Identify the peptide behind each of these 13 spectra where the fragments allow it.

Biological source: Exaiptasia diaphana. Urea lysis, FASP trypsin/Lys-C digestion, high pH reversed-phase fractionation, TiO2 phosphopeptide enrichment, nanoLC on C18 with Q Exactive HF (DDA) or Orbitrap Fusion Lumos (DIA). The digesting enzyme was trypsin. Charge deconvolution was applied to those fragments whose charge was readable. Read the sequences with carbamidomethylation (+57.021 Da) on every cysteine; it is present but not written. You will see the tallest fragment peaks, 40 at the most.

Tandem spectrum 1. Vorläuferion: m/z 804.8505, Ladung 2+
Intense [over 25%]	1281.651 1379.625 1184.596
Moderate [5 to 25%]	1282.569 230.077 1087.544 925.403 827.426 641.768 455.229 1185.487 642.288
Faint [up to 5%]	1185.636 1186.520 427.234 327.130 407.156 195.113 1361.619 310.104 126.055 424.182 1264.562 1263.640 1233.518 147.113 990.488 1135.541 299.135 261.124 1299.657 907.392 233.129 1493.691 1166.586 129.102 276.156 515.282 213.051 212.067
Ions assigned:
mz,ion
147.113,y1
276.156,y2
925.403,y8
1282.569,y11
1379.625,y12
230.077,b2
327.130,b3
424.182,b4
129.102,y1-18
515.282,y5-98
827.426,y8-98
907.392,y8-18
990.488,y9-98
1087.544,y10-98
1184.596,y11-98
1264.562,y11-18
1281.651,y12-98
1361.619,y12-18
212.067,b2-18
213.051,b2-17
310.104,b3-17
407.156,b4-17
299.135,a3
195.113,int PP
233.129,int PY-28
261.124,int PY
455.229,int PPPY
Proposed sequence: DNPPPYPSQGS[+79.9663]LEK, 90%; DNPPPYPS[+79.9663]QGSLEK, 10%
Cleavages seen: 6 of 13
Species: Exaiptasia diaphana
Stretches of unproven order: D1-N2, P5-Y6, P7-L12

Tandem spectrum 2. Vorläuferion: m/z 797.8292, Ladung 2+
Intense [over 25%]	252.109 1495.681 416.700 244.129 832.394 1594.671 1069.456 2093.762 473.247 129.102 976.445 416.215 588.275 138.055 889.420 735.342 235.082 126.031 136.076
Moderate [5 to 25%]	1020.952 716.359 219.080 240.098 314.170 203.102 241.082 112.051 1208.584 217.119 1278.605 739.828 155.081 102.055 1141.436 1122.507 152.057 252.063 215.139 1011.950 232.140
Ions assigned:
mz,ion
416.215,y4
716.359,y7
1208.584,y11
219.080,b2
129.102,y1-18
244.129,y2-18
155.081,b2-64
102.055,Imm-E
136.076,Imm-Y
Proposed sequence: M[+15.9949]AS[+79.9663]YESISNVGPDK selected as M+1, 45%; M[+15.9949]ASYES[+79.9663]ISNVGPDK selected as M+1, 10%

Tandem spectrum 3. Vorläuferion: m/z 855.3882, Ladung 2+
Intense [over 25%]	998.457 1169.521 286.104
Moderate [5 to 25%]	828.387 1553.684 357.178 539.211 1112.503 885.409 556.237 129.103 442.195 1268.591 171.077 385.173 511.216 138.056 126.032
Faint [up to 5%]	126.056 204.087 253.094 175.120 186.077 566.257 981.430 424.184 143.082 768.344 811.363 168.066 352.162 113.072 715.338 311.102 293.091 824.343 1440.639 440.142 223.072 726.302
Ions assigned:
mz,ion
175.120,y1
715.338,y7
828.387,y8
885.409,y9
998.457,y10
1112.503,y11
1169.521,y12
1268.591,y13
1440.639,y15
1553.684,y16
442.195,b5
811.363,y8-17
981.430,y10-17
768.344,y16-18(2+)
424.184,b5-18
129.103,a2
143.082,int P[+15.9949]G-28
171.077,int P[+15.9949]G
286.104,int P[+15.9949]GD
385.173,int VP[+15.9949]GD
556.237,int P[+15.9949]GDVGN
Proposed sequence: GVP[+15.9949]GDVGNP[+15.9949]GP[+15.9949]P[+15.9949]GPTGDR, 65%

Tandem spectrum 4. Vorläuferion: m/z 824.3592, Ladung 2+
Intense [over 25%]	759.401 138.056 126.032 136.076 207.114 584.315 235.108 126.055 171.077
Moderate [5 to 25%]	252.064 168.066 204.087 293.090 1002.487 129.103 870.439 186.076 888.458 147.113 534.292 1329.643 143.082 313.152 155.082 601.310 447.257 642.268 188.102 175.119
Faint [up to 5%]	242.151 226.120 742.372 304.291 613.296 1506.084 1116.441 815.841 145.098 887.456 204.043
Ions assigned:
mz,ion
147.113,y1
447.257,y4
534.292,y5
759.401,y7
887.456,y8
1002.487,y9
235.108,b2
129.103,y1-18
742.372,y7-17
870.439,y8-17
207.114,a2
226.120,int QP
313.152,int PQS
613.296,int PQSSNV
136.076,Imm-Y
888.458,y8+i
Proposed sequence: YAGSS[+79.9663]VDQPQSSNVK selected as M+1, 50%; YAGS[+79.9663]SVDQPQSSNVK selected as M+1, 45%
Species: Exaiptasia diaphana

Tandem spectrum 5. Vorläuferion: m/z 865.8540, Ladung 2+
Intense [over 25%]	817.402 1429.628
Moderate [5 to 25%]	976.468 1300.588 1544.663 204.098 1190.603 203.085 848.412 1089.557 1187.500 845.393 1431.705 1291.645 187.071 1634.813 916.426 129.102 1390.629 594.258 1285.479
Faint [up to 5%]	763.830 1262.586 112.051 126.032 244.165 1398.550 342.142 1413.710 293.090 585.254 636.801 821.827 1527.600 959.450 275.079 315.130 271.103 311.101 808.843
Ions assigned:
mz,ion
204.098,y2
845.393,b7
916.426,b8
1285.479,b11
1398.550,b12
1527.600,b13
187.071,y2-17
315.130,y3-18
1187.500,b11-98
594.258,b11-98(2+)
1300.588,b12-98
1429.628,b13-98
Proposed sequence: LKESEEEAS[+79.9663]SDLENA, 65%; LKESEEEASS[+79.9663]DLENA, 25%
Species: Exaiptasia diaphana

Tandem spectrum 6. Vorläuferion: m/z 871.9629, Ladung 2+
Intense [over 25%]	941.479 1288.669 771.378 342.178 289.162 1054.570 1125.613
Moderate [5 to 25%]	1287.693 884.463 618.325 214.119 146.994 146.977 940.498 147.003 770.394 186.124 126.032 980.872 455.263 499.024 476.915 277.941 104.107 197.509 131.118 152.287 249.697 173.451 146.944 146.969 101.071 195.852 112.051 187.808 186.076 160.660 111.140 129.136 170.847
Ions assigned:
mz,ion
289.162,y2
771.378,y7
884.463,y8
941.479,y9
1054.570,y10
1125.613,y11
1288.669,y12
214.119,b2
342.178,b3
455.263,b4
618.325,b5
186.124,a2
101.071,Imm-Q
Proposed sequence: NVQIYAIGLGPNVN[+0.9840]NR, 90%
Cleavages seen: 9 of 15
Species: Exaiptasia diaphana
Stretches of unproven order: N1-V2, G10-N14, N15-R16

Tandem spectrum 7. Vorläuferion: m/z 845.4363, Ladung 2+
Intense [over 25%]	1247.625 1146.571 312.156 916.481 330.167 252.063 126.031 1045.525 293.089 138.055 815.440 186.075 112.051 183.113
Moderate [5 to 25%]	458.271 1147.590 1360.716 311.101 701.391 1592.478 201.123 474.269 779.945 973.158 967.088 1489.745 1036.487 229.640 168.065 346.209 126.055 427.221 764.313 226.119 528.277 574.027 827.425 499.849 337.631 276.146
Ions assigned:
mz,ion
346.209,y3
474.269,y4
701.391,y6
815.440,y7
916.481,y8
1045.525,y9
1146.571,y10
1247.625,y11
1360.716,y12
1489.745,y13
201.123,b2
330.167,b3
183.113,b2-18
312.156,b3-18
Proposed sequence: VTELTTQ[+0.9840]TNNLQQAK, 99%
Cleavages seen: 10 of 14
Stretches of unproven order: V1-T2, N10-L11, Q13-K15

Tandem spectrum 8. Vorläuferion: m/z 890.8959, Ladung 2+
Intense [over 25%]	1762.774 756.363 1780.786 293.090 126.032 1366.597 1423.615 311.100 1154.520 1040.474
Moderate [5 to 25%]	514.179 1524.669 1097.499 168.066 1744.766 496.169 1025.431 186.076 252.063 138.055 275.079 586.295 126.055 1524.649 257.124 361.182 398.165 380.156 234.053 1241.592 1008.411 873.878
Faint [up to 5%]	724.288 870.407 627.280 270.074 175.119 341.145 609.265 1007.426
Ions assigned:
mz,ion
175.119,y1
361.182,y3
586.295,y5
756.363,y7
870.407,y8
1040.474,y10
1097.499,y11
1154.520,y12
1366.597,y14
1423.615,y15
1524.669,y16
257.124,b3
627.280,b7
1025.431,b12
341.145,b4-17
398.165,b5-17
609.265,b7-18
724.288,b9-17
1007.426,b12-18
1008.411,b12-17
1780.786,parent
Proposed sequence: QGATGPDGGP[+15.9949]GNP[+15.9949]GPQGER, 75%

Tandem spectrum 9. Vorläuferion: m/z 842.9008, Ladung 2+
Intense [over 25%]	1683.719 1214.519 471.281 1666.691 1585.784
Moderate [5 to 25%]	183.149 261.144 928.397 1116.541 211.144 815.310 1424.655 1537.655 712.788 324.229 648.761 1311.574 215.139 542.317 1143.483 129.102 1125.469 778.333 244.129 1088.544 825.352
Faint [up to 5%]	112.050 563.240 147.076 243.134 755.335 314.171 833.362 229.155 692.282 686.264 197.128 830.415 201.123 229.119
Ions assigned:
mz,ion
261.144,y2
471.281,y4
542.317,y5
686.264,b5
815.310,b6
928.397,b7
1143.483,b9
1214.519,b10
1311.574,b11
1424.655,b12
243.134,y2-18
830.415,b7-98
1125.469,b9-18
563.240,b9-18(2+)
1116.541,b10-98
183.149,int PI-28
201.123,int IS
211.144,int PI
324.229,int PIL
Proposed sequence: RAS[+79.9663]QYEISQAPILE, 80%; RASQY[+79.9663]EISQAPILE, 20%

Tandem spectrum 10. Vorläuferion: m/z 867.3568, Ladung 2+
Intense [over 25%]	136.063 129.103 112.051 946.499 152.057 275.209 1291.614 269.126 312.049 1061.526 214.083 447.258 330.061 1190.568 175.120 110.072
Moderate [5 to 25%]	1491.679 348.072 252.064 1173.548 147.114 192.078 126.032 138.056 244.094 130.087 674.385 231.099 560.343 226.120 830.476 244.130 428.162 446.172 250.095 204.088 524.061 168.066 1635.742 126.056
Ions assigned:
mz,ion
147.114,y1
275.209,y2
447.258,y4
560.343,y5
674.385,y6
946.499,y9
1061.526,y10
1190.568,y11
1291.614,y12
129.103,y1-18
130.087,y1-17
1173.548,y11-17
1491.679,y14-98
214.083,b3-98
446.172,b5-98
Proposed sequence: SGS[+79.9663]MTEN[+0.9840]GTNNIGDKK, 90%
Cleavages seen: 9 of 15
Species: Exaiptasia diaphana
Stretches of unproven order: S1-M4, G8-N10, G13-D14

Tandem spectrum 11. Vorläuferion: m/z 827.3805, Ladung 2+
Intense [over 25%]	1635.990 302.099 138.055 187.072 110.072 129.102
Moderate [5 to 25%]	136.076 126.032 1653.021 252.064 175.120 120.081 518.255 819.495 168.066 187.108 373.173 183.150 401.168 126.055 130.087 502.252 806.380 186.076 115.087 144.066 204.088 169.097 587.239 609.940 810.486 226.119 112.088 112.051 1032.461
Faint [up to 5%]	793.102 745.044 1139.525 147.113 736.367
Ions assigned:
mz,ion
147.113,y1
518.255,y5
736.367,y7
1139.525,y11
187.072,b2
302.099,b3
401.168,b4
129.102,y1-18
130.087,y1-17
187.108,y2-17
373.173,a4
120.081,Imm-F
Proposed sequence: DADVINSAMFAAENGK selected as M+1, 80%

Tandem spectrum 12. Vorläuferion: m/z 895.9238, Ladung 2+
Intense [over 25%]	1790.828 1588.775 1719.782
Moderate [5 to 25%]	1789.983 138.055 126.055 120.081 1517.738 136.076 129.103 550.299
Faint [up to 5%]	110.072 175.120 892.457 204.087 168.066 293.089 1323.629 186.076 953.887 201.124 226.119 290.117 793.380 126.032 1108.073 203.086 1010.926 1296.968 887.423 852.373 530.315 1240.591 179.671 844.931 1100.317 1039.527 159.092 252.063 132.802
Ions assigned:
mz,ion
175.120,y1
550.299,y4
793.380,y6
892.457,y7
1039.527,y8
1240.591,y10
203.086,b2
290.117,b3
1323.629,y11-64
120.081,Imm-F
Proposed sequence: AMSIM[+15.9949]NSFVQDVFER selected as M+1, 85%
Cleavages seen: 8 of 14
Stretches of unproven order: A1-M2, I4-M5, N6-S7, Q10-D11, V12-E14

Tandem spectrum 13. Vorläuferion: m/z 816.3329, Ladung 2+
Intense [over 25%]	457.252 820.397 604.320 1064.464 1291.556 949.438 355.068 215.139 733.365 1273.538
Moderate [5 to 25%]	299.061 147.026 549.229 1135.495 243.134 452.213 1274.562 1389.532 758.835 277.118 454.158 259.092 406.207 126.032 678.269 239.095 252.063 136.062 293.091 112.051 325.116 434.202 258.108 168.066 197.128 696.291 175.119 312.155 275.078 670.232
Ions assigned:
mz,ion
175.119,y1
457.252,y4
604.320,y5
733.365,y6
820.397,y7
949.438,y8
1064.464,y9
1135.495,y10
1389.532,y12
243.134,b2
1291.556,y12-98
312.155,b3-98
215.139,a2
277.118,int EF
Proposed sequence: EIS[+79.9663]SADESEFPNAR, 50%; EISS[+79.9663]ADESEFPNAR, 50%
Species: Exaiptasia diaphana